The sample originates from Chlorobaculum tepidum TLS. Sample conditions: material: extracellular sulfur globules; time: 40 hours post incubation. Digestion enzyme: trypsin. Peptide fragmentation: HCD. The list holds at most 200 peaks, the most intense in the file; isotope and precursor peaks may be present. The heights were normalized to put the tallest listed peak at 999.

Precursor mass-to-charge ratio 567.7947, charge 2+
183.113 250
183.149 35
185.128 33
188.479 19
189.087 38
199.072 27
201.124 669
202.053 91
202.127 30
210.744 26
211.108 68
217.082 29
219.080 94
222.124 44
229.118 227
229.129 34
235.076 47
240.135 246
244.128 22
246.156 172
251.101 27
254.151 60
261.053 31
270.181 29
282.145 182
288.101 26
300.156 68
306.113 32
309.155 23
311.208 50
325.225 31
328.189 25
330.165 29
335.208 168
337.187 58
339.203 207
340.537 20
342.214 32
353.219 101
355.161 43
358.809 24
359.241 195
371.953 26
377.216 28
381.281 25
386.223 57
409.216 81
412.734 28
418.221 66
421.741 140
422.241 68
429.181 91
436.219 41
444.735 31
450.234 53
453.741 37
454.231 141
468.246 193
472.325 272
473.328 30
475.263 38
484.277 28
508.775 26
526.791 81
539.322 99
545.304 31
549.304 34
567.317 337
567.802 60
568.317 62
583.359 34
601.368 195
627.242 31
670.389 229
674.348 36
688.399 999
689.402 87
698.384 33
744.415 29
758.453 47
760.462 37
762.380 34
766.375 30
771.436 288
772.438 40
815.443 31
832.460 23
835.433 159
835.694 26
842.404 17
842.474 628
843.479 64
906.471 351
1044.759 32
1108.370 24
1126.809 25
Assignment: EVAM(ox)SELLAR [very high, 99%]
PTMs: oxidation on M4 | Chemical formula: C47H83N13O17S | Monoisotopic mass: 1133.5751 Da | Cleavages seen: 7 of 9 | Protein's organism: Chlorobaculum tepidum | Precursor neutral mass: 1133.575 Da | Order not fixed by the main ion series: E1-V2, A9-R10
Annotation:
- 185.128: internal LA
- 189.087: internal SE-CO
- 199.072: internal SE-H2O
- 201.124: a2
- 202.127: a2 isotope
- 211.108: b2-H2O
- 217.082: internal SE
- 219.080: internal AM(ox)
- 229.118: b2
- 229.129: y2-NH3
- 235.076: internal M(ox)S
- 246.156: y2
- 282.145: b3-H2O
- 288.101: internal AM(ox)S-H2O
- 300.156: b3
- 306.113: internal AM(ox)S
- 330.165: internal SEL
- 342.214: y3-NH3
- 359.241: y3
- 386.223: y7-CH4SO++
- 409.216: y7-H2O++
- 418.221: y7++
- 421.741: y8-CH4SO++
- 422.241: y8-CH4SO++ isotope
- 429.181: b4-H2O
- 444.735: y8-H2O++
- 453.741: y8++
- 472.325: y4
- 473.328: y4 isotope
- 583.359: y5-H2O
- 601.368: y5
- 670.389: y6-H2O
- 688.399: y6
- 689.402: y6 isotope
- 771.436: y7-CH4SO
- 772.438: y7-CH4SO isotope
- 835.433: y7
- 842.474: y8-CH4SO
- 843.479: y8-CH4SO isotope
- 906.471: y8